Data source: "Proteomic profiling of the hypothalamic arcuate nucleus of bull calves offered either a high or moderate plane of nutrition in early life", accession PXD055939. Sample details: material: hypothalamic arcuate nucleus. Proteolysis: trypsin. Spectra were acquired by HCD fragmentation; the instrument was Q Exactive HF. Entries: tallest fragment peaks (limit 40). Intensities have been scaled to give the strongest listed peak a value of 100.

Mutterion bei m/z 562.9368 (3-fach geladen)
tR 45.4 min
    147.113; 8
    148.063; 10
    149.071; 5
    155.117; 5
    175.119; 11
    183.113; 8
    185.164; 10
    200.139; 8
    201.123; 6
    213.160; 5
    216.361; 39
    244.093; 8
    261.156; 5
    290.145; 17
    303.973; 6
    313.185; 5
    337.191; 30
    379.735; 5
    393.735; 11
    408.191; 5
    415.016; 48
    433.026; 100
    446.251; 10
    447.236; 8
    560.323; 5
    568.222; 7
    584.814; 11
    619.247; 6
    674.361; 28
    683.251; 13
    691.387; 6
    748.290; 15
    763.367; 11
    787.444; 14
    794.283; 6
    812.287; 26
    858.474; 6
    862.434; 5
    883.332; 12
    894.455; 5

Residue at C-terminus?
K = lysine.

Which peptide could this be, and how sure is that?
1. QVVHLNLAEDC[+57.0215]M[+15.9949]NK [secure]

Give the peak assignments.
[(147.113, "y1"), (261.156, "y2"), (408.191, "y3"), (568.222, "y4"), (683.251, "y5"), (812.287, "y6"), (883.332, "y7"), (691.387, "b6"), (619.247, "y5-CH4SO"), (748.290, "y6-CH4SO"), (794.283, "y6-H2O"), (446.251, "b4-H2O"), (447.236, "b4-NH3"), (560.323, "b5-NH3"), (674.361, "b6-NH3"), (337.191, "b6-H2O^2+"), (787.444, "b7-NH3"), (393.735, "b7-H2O^2+"), (858.474, "b8-NH3"), (200.139, "a2")]

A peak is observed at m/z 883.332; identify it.
It is y7 at m/z 883.332: the last 7 residues (AEDCMNK), charge 1+.

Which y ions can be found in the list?
y1, y2, y3, y4, y5, y6 and y7.

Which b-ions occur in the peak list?
b6.